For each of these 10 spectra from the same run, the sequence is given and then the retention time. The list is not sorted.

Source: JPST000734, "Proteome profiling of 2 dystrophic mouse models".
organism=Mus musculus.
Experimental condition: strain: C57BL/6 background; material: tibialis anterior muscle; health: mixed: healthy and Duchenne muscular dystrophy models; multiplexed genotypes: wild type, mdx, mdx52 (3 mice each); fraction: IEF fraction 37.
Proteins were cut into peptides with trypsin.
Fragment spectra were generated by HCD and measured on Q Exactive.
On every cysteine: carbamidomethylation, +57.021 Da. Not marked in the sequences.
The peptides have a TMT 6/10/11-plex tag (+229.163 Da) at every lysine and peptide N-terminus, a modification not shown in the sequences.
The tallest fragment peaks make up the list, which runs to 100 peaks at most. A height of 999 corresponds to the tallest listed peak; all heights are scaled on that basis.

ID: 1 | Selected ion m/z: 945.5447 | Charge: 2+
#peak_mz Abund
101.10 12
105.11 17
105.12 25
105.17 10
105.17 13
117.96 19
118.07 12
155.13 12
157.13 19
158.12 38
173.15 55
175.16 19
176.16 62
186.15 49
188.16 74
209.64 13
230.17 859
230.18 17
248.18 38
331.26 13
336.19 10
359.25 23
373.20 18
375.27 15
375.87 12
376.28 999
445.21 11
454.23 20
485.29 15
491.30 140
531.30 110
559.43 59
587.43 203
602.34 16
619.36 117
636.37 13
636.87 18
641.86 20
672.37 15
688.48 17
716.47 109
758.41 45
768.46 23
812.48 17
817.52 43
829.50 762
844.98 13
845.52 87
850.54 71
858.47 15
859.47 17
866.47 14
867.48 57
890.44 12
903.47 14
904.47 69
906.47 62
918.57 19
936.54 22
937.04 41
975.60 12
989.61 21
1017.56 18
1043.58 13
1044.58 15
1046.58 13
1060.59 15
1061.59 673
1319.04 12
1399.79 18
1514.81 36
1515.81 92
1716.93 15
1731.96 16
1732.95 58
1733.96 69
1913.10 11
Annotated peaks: 376.28 y1+; 491.30 y2+; 619.36 y3+; 829.50 y5+; 587.43 b1+; 716.47 b2+; 845.52 b3+; 1061.59 b5+; 531.30 b5++; 636.37 b7++; 1399.79 b8+; 1514.81 b9+; 359.25 y1-NH3+; 602.34 y3-NH3+; 812.48 y5-NH3+; 1043.58 b5-H2O+; 559.43 a1+; 688.48 a2+; 817.52 a3+; 936.54 prec-H2O++; 937.04 prec-NH3++; 454.23 internal DPLQ; 230.17 tag ion; 636.87 b7++ 13C; 1044.58 b5-H2O+ 13C
Match: KEETDPLQDK, 0.99
tR = 30.3 min

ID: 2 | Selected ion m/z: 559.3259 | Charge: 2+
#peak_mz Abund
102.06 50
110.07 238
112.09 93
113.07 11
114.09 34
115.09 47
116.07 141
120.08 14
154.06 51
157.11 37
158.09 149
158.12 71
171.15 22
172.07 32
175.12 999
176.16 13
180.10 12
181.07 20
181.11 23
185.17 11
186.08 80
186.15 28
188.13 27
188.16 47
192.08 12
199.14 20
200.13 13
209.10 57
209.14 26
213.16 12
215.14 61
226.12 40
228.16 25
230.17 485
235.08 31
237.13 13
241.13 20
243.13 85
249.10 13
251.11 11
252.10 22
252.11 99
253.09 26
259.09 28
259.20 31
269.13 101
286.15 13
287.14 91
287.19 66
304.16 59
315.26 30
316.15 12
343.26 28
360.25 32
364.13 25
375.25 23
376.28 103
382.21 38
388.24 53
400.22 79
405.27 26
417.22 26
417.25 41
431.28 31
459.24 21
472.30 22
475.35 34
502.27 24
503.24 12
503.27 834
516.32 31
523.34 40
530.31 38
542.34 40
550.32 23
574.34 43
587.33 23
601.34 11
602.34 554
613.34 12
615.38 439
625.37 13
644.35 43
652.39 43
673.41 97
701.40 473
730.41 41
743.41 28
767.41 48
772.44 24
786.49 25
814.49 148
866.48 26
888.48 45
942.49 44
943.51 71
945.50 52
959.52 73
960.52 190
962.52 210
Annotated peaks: 175.12 y1+; 304.16 y2+; 417.25 y3+; 516.32 y4+; 615.38 y5+; 730.41 y6+; 287.19 b1+; 388.24 b2+; 503.27 b3+; 602.34 b4+; 701.40 b5+; 814.49 b6+; 157.11 y1-H2O+; 158.09 y1-NH3+; 286.15 y2-H2O+; 287.14 y2-NH3+; 400.22 y3-NH3+; 259.20 a1+; 360.25 a2+; 574.34 a4+; 673.41 a5+; 786.49 a6+; 550.32 prec-H2O++; 171.15 internal VV-CO; 185.17 internal VL-CO; 199.14 internal VV; 213.16 internal VL; 215.14 internal LE-CO; 243.13 internal LE; 316.15 internal TDV; 102.06 immonium E; 112.09 immonium R-NH3; 230.17 tag ion
Match: GTDVVLER, 0.99
tR = 30.2 min

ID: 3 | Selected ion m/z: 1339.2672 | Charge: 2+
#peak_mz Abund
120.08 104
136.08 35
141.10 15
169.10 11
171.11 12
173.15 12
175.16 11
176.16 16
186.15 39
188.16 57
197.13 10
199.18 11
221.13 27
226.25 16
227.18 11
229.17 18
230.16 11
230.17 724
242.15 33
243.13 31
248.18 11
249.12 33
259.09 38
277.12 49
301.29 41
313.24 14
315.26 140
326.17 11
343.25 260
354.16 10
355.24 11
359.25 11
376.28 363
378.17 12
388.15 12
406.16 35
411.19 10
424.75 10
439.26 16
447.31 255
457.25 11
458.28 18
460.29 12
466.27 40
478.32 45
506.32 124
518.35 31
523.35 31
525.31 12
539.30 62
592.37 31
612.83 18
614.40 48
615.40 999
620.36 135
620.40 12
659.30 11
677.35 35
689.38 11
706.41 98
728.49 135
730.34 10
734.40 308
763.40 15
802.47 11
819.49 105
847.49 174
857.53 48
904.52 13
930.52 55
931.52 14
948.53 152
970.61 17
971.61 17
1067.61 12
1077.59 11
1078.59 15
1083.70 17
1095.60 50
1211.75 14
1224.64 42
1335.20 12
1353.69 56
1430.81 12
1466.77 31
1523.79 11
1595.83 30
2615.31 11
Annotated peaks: 376.28 y1+; 447.31 y2+; 518.35 y3+; 615.40 y4+; 728.49 y5+; 857.53 y6+; 970.61 y7+; 1083.70 y8+; 1211.75 y10+; 343.25 b1+; 506.32 b2+; 620.36 b3+; 734.40 b4+; 847.49 b5+; 948.53 b6+; 1095.60 b7+; 1224.64 b8+; 1353.69 b9+; 1466.77 b10+; 1523.79 b11+; 359.25 y1-NH3+; 930.52 b6-H2O+; 931.52 b6-NH3+; 1077.59 b7-H2O+; 315.26 a1+; 478.32 a2+; 592.37 a3+; 706.41 a4+; 819.49 a5+; 1067.61 a7+; 141.10 internal PA-CO; 169.10 internal PA; 171.11 internal LG; 199.18 internal LL-CO; 221.13 internal TF-CO; 227.18 internal LL; 242.15 internal LGA; 243.13 internal EL; 249.12 internal TF; 259.09 internal EE; 277.12 internal FE; 355.24 internal LGAL; 378.17 internal TFE; 388.15 internal FEE-H2O; 406.16 internal FEE; 120.08 immonium F; 136.08 immonium Y; 230.17 tag ion; 971.61 y7+ 13C; 1078.59 b7-H2O+ 13C
Match: LYNNITFEELGALLEIPAAK, 0.99
tR = 61.3 min

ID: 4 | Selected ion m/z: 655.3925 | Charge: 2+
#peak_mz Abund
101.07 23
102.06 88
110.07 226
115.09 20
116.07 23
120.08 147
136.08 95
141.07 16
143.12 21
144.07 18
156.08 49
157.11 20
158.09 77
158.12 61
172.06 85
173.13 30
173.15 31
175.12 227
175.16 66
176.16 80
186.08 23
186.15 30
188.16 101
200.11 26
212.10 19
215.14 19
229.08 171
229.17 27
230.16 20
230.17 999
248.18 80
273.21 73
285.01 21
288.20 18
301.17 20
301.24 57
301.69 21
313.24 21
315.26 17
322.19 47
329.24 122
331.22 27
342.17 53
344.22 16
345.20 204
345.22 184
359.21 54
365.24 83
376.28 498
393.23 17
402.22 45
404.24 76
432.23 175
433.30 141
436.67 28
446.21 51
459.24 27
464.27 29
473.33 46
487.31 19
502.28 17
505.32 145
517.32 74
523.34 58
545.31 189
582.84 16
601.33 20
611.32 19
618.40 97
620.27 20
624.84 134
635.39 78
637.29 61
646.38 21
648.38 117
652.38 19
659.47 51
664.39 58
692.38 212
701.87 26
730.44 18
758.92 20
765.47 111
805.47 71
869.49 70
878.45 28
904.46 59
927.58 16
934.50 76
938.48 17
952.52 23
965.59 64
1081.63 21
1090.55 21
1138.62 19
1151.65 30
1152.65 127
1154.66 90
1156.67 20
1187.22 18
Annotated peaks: 376.28 y1+; 505.32 y2+; 618.40 y3+; 765.47 y4+; 965.59 y6+; 345.20 b1+; 432.23 b2+; 545.31 b3+; 692.38 b4+; 805.47 b5+; 934.50 b6+; 487.31 y2-H2O+; 404.24 a2+; 517.32 a3+; 664.39 a4+; 646.38 prec-H2O++; 102.06 immonium E; 120.08 immonium F; 230.17 tag ion
Match: DSLFLEK, 0.99
tR = 47.6 min

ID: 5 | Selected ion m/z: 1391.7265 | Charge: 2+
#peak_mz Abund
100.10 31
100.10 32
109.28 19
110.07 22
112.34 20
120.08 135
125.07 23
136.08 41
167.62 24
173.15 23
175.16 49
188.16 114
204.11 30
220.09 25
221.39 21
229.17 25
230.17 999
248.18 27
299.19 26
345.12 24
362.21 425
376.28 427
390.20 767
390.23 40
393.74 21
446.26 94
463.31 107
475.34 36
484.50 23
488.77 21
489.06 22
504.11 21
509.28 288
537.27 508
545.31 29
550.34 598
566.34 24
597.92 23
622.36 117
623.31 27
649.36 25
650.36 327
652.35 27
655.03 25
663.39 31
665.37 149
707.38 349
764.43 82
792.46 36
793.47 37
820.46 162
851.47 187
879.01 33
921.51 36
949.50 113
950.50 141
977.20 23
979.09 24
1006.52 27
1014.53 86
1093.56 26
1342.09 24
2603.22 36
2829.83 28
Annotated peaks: 376.28 y1+; 463.31 y2+; 550.34 y3+; 665.37 y4+; 764.43 y5+; 851.47 y6+; 1014.53 y7+; 390.20 b1+; 537.27 b2+; 650.36 b3+; 707.38 b4+; 820.46 b5+; 949.50 b6+; 1006.52 b7+; 1093.56 b8+; 362.21 a1+; 509.28 a2+; 622.36 a3+; 792.46 a5+; 921.51 a6+; 120.08 immonium F; 136.08 immonium Y; 230.17 tag ion
Match: CFIGLEGSTSFLNLYSVDSSK, 0.99
tR = 59.3 min

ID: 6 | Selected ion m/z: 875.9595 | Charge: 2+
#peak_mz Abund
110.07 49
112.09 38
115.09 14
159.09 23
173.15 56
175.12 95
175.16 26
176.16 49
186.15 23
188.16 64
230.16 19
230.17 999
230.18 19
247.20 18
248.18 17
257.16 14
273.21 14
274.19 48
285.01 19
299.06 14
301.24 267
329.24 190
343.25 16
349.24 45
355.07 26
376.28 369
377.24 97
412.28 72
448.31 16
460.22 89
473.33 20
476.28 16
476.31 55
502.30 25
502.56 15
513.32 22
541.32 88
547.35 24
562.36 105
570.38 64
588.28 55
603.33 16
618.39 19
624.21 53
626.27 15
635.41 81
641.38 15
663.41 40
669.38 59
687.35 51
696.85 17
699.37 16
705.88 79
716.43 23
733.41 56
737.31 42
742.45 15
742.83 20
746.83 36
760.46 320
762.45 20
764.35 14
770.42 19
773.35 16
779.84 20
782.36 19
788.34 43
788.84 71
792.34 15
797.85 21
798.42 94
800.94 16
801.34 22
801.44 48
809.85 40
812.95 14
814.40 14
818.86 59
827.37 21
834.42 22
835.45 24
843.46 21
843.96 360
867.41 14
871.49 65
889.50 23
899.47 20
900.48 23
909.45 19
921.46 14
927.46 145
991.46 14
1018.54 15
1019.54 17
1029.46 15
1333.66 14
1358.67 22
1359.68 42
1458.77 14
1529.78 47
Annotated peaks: 376.28 y1+; 562.36 y2+; 663.41 y3+; 760.46 y4+; 889.50 y5+; 1018.54 y6+; 329.24 b1+; 476.28 b2+; 991.46 b6+; 742.45 y4-H2O+; 871.49 y5-H2O+; 1358.67 y9-CH4SO+; 412.28 b2-CH4SO+; 541.32 b3-CH4SO+; 669.38 b4-CH4SO+; 798.42 b5-CH4SO+; 927.46 b6-CH4SO+; 301.24 a1+; 843.96 prec-CH4SO++; 159.09 immonium W; 230.17 tag ion; 1019.54 y6+ 13C
Match: VM[Oxidation]EQEEPTWK, 0.99
tR = 36.7 min

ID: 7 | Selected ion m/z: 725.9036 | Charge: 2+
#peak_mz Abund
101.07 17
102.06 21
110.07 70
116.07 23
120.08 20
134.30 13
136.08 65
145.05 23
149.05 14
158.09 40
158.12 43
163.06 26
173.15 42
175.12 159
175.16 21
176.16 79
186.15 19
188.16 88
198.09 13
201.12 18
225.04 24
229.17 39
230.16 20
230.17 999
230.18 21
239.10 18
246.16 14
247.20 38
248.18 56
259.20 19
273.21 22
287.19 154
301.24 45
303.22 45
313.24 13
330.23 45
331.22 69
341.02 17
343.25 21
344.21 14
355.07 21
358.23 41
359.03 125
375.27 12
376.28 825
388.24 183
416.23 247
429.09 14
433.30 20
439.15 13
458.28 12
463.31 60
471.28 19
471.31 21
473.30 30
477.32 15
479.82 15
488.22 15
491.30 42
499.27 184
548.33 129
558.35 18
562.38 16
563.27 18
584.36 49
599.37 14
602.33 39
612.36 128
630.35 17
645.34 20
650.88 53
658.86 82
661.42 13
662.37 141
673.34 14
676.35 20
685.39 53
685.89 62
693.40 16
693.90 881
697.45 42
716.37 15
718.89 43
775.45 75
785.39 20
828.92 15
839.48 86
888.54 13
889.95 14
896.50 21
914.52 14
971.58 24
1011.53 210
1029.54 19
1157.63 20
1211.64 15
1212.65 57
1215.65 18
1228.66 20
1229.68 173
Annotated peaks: 376.28 y1+; 491.30 y2+; 548.33 y3+; 662.37 y4+; 775.45 y5+; 888.54 y6+; 287.19 b1+; 416.23 b2+; 563.27 b3+; 676.35 b4+; 473.30 y2-H2O+; 645.34 y4-NH3+; 971.58 y7-CH4SO+; 499.27 b3-CH4SO+; 612.36 b4-CH4SO+; 839.48 b6-CH4SO+; 896.50 b7-CH4SO+; 1011.53 b8-CH4SO+; 259.20 a1+; 388.24 a2+; 693.90 prec-CH4SO++; 102.06 immonium E; 230.17 tag ion
Match: GEM[Oxidation]LLNGDK, 0.99
tR = 34.3 min

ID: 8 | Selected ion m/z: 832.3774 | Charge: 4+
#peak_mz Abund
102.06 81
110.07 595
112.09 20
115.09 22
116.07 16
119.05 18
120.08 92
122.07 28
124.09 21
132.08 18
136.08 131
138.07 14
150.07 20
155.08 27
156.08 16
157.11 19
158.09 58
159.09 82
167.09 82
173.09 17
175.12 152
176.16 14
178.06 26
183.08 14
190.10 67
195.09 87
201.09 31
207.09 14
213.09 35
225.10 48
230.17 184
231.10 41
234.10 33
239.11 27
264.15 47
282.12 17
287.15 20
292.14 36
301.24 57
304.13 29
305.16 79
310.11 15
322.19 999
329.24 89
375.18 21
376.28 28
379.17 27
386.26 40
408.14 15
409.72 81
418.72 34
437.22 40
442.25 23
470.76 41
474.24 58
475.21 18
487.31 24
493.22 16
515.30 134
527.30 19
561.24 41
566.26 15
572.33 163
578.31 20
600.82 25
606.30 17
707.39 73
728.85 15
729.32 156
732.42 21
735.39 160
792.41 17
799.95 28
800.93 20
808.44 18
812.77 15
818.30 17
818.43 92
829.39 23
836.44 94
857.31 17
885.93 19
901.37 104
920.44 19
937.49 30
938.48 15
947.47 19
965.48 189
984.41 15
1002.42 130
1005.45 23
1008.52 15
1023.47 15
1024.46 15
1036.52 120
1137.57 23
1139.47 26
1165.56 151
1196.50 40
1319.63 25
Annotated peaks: 175.12 y1+; 322.19 y2+; 437.22 y3+; 566.26 y4+; 729.32 y5+; 901.37 y7+; 1002.42 y8+; 1139.47 y9+; 1196.50 y10+; 329.24 b1+; 386.26 b2+; 515.30 b3+; 572.33 b4+; 735.39 b5+; 836.44 b6+; 965.48 b7+; 1036.52 b8+; 1165.56 b9+; 1319.63 b11+; 728.85 b12++; 829.39 b15++; 885.93 b16++; 157.11 y1-H2O+; 158.09 y1-NH3+; 305.16 y2-NH3+; 984.41 y8-H2O+; 561.24 y9-H2O++; 818.43 b6-H2O+; 947.47 b7-H2O+; 920.44 b17-H2O++; 301.24 a1+; 487.31 a3+; 707.39 a5+; 808.44 a6+; 937.49 a7+; 1008.52 a8+; 1137.57 a9+; 155.08 internal PG; 167.09 internal GH-CO; 173.09 internal EA-CO; 183.08 internal EA-H2O; 195.09 internal GH; 201.09 internal EA; 207.09 internal HS-H2O; 213.09 internal TE-H2O; 225.10 internal HS; 231.10 internal TE; 239.11 internal HT; 282.12 internal GHS; 292.14 internal PGH; 379.17 internal PGHS; 408.14 internal DYE; 474.24 internal LSSW; 493.22 internal PGHSGG; 102.06 immonium E; 110.07 immonium H; 112.09 immonium R-NH3; 120.08 immonium F; 136.08 immonium Y; 159.09 immonium W; 230.17 tag ion
Match: VGEGYTEAEPGHSGGLSSWGHTGDYEDFR, 0.99
tR = 41.4 min

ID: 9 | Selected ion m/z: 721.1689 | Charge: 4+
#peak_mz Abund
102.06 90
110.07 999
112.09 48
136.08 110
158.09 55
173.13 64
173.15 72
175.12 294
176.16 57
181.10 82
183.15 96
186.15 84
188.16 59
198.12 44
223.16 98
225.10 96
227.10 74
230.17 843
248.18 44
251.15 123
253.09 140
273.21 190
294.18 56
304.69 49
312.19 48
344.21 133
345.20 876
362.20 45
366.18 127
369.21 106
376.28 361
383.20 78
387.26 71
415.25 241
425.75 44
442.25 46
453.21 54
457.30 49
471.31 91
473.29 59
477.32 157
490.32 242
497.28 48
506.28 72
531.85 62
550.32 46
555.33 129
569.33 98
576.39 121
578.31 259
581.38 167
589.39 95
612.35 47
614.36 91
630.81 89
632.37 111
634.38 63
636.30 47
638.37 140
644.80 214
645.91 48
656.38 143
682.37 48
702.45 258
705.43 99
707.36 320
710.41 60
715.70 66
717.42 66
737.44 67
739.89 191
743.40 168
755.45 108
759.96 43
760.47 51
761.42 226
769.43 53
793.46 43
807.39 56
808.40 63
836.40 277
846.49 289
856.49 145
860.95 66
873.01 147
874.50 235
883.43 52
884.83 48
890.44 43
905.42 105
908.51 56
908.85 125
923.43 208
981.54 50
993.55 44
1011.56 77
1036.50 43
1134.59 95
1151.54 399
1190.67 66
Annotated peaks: 376.28 y1+; 477.32 y2+; 576.39 y3+; 705.43 y4+; 531.85 y5++; 581.38 y6++; 645.91 y7++; 702.45 y8++; 759.96 y9++; 873.01 y11++; 634.38 y12+++; 846.49 y18+++; 345.20 b1+; 442.25 b2+; 555.33 b3+; 656.38 b4+; 755.45 b5+; 981.54 b7+; 569.33 b8++; 682.37 b10++; 739.89 b11++; 860.95 b13++; 769.43 b16+++; 344.21 y4-H2O++; 638.37 b4-H2O+; 737.44 b5-H2O+; 294.18 internal PIT-H2O; 312.19 internal PIT; 383.20 internal PER; 102.06 immonium E; 112.09 immonium R-NH3; 230.17 tag ion
Match: DPITVPERPEDLEVKEVTK, 0.99
tR = 44.6 min

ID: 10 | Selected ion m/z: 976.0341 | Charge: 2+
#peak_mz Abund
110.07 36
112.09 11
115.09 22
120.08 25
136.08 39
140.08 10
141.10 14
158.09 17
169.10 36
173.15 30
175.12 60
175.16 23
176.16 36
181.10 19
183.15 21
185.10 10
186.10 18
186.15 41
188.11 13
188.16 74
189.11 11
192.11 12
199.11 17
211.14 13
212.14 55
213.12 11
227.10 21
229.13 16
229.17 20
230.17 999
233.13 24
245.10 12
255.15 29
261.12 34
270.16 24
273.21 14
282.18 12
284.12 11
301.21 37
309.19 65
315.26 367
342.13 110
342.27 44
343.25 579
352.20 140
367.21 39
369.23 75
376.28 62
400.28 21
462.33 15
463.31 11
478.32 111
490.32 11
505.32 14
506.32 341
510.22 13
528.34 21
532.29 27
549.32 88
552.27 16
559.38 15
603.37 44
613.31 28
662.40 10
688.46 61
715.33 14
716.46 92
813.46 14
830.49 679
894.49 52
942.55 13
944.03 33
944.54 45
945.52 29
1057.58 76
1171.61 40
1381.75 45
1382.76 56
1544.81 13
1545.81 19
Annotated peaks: 175.12 y1+; 369.23 y3+; 613.31 y5+; 894.49 y8+; 343.25 b1+; 506.32 b2+; 603.37 b3+; 716.46 b4+; 942.55 b6+; 1057.58 b7+; 158.09 y1-NH3+; 255.15 y2-NH3+; 352.20 y3-NH3+; 549.32 y5-CH4SO+; 662.40 y6-CH4SO+; 830.49 y8-CH4SO+; 945.52 y9-CH4SO+; 1171.61 y11-CH4SO+; 1381.75 y13-CH4SO+; 1544.81 y14-CH4SO+; 315.26 a1+; 478.32 a2+; 688.46 a4+; 944.03 prec-CH4SO++; 282.18 internal PAI; 284.12 internal DPA; 342.13 internal PED; 510.22 internal PEDPA; 552.27 internal PLPED; 112.09 immonium R-NH3; 136.08 immonium Y; 230.17 tag ion; 944.54 prec-CH4SO++ 13C; 1382.76 y13-CH4SO+ 13C; 1545.81 y14-CH4SO+ 13C
Match: IYPLPEDPAIPM[Oxidation]PPR, 0.99
tR = 53.6 min